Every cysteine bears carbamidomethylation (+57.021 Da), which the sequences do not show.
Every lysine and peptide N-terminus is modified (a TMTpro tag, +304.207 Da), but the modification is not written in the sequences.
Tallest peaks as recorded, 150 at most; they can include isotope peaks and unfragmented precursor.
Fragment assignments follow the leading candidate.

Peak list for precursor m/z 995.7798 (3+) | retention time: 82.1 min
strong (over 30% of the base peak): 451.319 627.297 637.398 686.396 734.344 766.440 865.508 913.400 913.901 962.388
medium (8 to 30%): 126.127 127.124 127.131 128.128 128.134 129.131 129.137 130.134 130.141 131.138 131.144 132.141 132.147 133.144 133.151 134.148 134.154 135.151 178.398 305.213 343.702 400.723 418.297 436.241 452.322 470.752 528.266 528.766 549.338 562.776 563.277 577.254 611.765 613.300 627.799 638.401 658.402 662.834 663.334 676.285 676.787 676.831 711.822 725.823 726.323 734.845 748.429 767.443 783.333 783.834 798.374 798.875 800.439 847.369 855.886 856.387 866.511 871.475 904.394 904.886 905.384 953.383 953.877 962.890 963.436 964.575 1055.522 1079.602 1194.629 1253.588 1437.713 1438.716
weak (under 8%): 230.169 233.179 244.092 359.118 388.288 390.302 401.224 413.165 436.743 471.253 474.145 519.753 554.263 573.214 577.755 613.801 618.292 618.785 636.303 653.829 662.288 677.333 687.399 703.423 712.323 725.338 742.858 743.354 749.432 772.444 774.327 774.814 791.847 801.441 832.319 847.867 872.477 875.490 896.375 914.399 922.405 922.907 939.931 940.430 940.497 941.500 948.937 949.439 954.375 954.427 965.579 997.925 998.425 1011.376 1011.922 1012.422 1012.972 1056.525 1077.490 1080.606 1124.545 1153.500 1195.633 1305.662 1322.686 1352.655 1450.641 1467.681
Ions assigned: 451.319 [y1 +K] | 637.398 [y2 +W] | 766.440 [y3 +E] | 865.508 [y4 +V] | 964.575 [y5 +V] | 1079.602 [y6 +D] | 1194.629 [y7 +D] | 1322.686 [y8 +Q] | 1437.713 [y9 +D] | 418.297 [b1 +L] | 549.338 [b2 +M] | 686.396 [b3 +H] | 343.702 [b3^2+] | 800.439 [b4 +N] | 400.723 [b4^2+] | 871.475 [b5 +A] | 436.241 [b5^2+] | 1153.500 [b7 +S(ph)D] | 577.254 [b7^2+] | 774.814 [b10^2+ +S(ph)EV] | 832.319 [b11^2+ +D] | 1011.376 [b14^2+ +QDD] | 748.429 [y3-18] | 1305.662 [y8-17] | 940.497 [b6-98] | 470.752 [b6-98^2+] | 1055.522 [b7-98] | 528.266 [b7-98^2+] | 611.765 [b8-98^2+] | 676.285 [b9-98^2+] | 1450.641 [b10-98] | 725.823 [b10-98^2+] | 783.333 [b11-98^2+] | 847.369 [b12-98^2+] | 962.388 [b14-98^2+] | 1011.922 [b15-98^2+] | 390.302 [a1] | 658.402 [a3] | 772.444 [a4] | 244.092 [DQ internal] | 359.118 [DQD internal] | 474.145 [DQDD internal] | 305.213 [cleaved tag] | 126.127 [reporter ion] | 127.124 [reporter ion] | 127.131 [reporter ion] | 128.128 [reporter ion] | 128.134 [reporter ion] | 129.131 [reporter ion] | 129.137 [reporter ion] | 130.134 [reporter ion] | 130.141 [reporter ion] | 131.138 [reporter ion] | 131.144 [reporter ion] | 132.141 [reporter ion] | 132.147 [reporter ion] | 133.144 [reporter ion] | 133.151 [reporter ion] | 134.148 [reporter ion] | 134.154 [reporter ion] | 135.151 [reporter ion] | 401.224 [b4^2+ 13C] | 436.743 [b5^2+ 13C] | 452.322 [y1 13C] | 471.253 [b6-98^2+ 13C] | 528.766 [b7-98^2+ 13C] | 577.755 [b7^2+ 13C] | 638.401 [y2 13C] | 676.787 [b9-98^2+ 13C] | 687.399 [b3 13C] | 726.323 [b10-98^2+ 13C] | 749.432 [y3-18 13C] | 767.443 [y3 13C] | 783.834 [b11-98^2+ 13C] | 801.441 [b4 13C] | 847.867 [b12-98^2+ 13C] | 866.511 [y4 13C] | 872.477 [b5 13C] | 941.500 [b6-98 13C] | 962.890 [b14-98^2+ 13C] | 965.579 [y5 13C] | 1012.422 [b15-98^2+ 13C] | 1056.525 [b7-98 13C] | 1080.606 [y6 13C] | 1195.633 [y7 13C] | 1438.716 [y9 13C]
Ranking:
* LMHNAS(ph)DS(ph)EVDQDDVVEWK (0.99)
Elemental formula: C109[13C]14H193N27[15N]4O48P2S
Error: +0.5 ppm
Intensity explained: 67%
Bonds covered: 15 of 18
Organism: Homo sapiens
Measured neutral mass: 2984.318 Da

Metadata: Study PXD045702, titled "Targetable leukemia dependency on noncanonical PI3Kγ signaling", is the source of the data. Origin (species): Homo sapiens. Conditions of this sample: extract: phosphopeptide enrichment (Fe-NTA). Enzyme used for proteolysis: trypsin. Fragment spectra were generated by HCD and measured on Orbitrap Fusion Lumos.